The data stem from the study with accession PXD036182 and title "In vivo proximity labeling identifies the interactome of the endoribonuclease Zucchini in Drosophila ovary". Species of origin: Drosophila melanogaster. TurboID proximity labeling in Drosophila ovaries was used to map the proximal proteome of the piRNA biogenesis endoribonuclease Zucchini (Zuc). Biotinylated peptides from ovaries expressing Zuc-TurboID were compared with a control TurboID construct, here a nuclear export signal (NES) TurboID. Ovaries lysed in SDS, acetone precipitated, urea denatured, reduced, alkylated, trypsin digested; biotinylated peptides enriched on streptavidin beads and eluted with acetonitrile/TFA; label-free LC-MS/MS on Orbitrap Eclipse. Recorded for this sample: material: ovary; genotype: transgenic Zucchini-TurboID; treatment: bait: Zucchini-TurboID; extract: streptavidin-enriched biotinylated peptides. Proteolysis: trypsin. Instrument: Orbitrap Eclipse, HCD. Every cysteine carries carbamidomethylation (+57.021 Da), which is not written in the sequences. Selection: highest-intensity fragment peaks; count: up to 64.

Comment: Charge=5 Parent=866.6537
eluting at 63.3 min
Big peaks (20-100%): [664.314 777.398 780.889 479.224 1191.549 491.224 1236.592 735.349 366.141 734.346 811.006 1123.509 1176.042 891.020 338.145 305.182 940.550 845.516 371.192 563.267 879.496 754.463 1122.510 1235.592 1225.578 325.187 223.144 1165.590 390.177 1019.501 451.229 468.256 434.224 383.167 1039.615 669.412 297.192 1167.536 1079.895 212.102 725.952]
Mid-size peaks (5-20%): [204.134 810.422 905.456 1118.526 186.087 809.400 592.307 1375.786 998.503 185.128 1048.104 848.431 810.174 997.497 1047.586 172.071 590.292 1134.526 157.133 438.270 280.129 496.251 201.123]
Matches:
* LAGEIVNKTLKAVIGLCVVDASVREICTQGDNQLTEETGK [99%]
Modified residues: only the fixed ones | Formula: C183H314N52O64S2 | Theoretical neutral mass: 4328.2356 Da | Mass error: -0.8 ppm | Backbone bonds with an ion: 22 of 39 | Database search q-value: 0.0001 | Residues whose order the peaks leave open: L1-A2, G3-E4, I5-L10, K11-V13, A21-E25, I26-Q29, G39-K40
Peak labels: a2 157.133; b2 185.128; QG internal 186.087; y2 204.134; y3 305.182; b4 371.192; y4 434.224; y5 563.267; y6 664.314; b13^2 669.412; b14^2 725.952; b15^2 754.463; y7 777.398; b16^2 811.006; b25^3 879.496; b17^2 891.020; y8 905.456; b18^2 940.550; y9 1019.501; b10 1039.615; y20^2 1118.526; y10 1134.526; y21-NH3^2 1167.536; y21^2 1176.042; y11 1191.549; y22^2 1225.578